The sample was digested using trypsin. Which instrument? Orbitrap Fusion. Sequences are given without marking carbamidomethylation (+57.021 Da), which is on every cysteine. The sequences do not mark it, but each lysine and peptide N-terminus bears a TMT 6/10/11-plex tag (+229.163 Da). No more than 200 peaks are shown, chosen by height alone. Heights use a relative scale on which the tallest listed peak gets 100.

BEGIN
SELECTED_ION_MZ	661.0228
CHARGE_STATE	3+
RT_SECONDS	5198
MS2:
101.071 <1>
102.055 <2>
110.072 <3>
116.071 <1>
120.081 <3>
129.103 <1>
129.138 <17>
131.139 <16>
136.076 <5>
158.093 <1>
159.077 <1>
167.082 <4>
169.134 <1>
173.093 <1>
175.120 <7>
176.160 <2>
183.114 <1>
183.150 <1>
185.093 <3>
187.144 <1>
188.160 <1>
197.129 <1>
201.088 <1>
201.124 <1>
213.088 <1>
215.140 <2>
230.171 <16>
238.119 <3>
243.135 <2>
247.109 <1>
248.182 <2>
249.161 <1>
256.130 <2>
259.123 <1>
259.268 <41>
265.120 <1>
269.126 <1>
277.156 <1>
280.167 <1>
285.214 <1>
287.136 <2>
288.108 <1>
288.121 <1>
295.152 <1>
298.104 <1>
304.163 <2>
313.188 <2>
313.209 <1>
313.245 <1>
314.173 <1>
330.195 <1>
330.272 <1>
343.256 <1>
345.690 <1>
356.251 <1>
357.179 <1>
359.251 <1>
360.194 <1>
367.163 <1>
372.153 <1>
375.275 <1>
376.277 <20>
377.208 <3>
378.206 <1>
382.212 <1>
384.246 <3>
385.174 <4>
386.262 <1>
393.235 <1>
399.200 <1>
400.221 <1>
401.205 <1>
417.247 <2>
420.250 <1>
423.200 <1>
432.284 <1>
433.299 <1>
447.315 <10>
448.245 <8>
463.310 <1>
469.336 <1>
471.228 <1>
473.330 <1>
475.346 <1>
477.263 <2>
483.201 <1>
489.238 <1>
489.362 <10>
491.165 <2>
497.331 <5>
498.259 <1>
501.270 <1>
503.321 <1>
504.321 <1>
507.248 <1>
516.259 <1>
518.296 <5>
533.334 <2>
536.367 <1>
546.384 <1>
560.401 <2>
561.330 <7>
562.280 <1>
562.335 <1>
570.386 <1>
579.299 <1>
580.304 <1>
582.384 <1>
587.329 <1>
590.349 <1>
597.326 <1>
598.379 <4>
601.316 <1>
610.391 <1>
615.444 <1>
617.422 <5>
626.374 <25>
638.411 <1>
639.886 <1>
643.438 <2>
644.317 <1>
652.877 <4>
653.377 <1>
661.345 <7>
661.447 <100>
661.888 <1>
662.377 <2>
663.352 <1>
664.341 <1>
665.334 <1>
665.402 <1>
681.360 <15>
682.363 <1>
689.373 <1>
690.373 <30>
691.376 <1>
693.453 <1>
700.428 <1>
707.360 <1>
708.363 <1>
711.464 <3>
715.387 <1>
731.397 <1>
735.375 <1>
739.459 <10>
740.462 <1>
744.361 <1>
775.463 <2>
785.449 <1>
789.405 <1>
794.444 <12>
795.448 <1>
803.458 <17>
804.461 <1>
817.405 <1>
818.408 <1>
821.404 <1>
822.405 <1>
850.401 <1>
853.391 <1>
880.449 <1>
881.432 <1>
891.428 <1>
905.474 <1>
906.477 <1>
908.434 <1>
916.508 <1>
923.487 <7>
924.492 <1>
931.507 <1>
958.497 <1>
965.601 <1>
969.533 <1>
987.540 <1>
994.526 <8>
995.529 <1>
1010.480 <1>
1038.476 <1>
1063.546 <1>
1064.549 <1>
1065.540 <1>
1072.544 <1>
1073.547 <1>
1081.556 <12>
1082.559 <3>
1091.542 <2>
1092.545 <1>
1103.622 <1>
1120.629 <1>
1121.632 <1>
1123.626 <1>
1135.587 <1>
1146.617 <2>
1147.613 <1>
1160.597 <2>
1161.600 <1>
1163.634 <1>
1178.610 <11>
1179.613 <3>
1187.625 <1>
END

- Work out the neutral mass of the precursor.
  Neutral mass: 1980.047 Da; formula: (m/z − 1.00728) × 3.

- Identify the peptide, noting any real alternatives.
  M[Oxidation]ALELPSAEIYTIER
Match confidence: secure, 99%
Next best: none

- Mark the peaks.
  175.120: y1, 304.163: y2, 417.247: y3, 518.296: y4, 681.360: y5, 794.444: y6, 923.487: y7, 994.526: y8, 1081.556: y9, 1178.610: y10, 377.208: b1, 448.245: b2, 561.330: b3, 690.373: b4, 803.458: b5, 987.540: b7, 1187.625: b9, 158.093: y1-NH3, 287.136: y2-NH3, 400.221: y3-NH3, 501.270: y4-NH3, 663.352: y5-H2O, 905.474: y7-H2O, 1063.546: y9-H2O, 1160.597: y10-H2O, 384.246: b2-CH4SO, 497.331: b3-CH4SO, 626.374: b4-CH4SO, 739.459: b5-CH4SO, 785.449: b5-H2O, 969.533: b7-H2O, 1123.626: b9-CH4SO, 420.250: a2, 533.334: a3, 662.377: a4, 775.463: a5, 159.077: int. SA, 167.082: int. PS-H2O, 173.093: int. AE-CO, 185.093: int. PS, 187.144: int. TI-CO, 197.129: int. TI-H2O, 201.088: int. AE, 215.140: int. TI, 238.119: int. PSA-H2O, 243.135: int. LE, 247.109: int. YT-H2O, 249.161: int. IY-CO, 256.130: int. PSA, 265.120: int. YT, 277.156: int. IY, 288.121: int. SAE, 314.173: int. ALE, 360.194: int. IYT-H2O, 378.206: int. IYT, 385.174: int. PSAE, 401.205: int. SAEI, 498.259: int. PSAEI, 507.248: int. EIYT, 102.055: immonium E, 136.076: immonium Y, 230.171: whole tag, 129.138: tag reporter, 131.139: tag reporter, 562.335: b3+i, 682.363: y5+i, 691.376: b4+i, 740.462: b5-CH4SO+i, 795.448: y6+i, 804.461: b5+i, 906.477: y7-H2O+i, 924.492: y7+i, 995.529: y8+i, 1064.549: y9-H2O+i, 1082.559: y9+i, 1161.600: y10-H2O+i, 1179.613: y10+i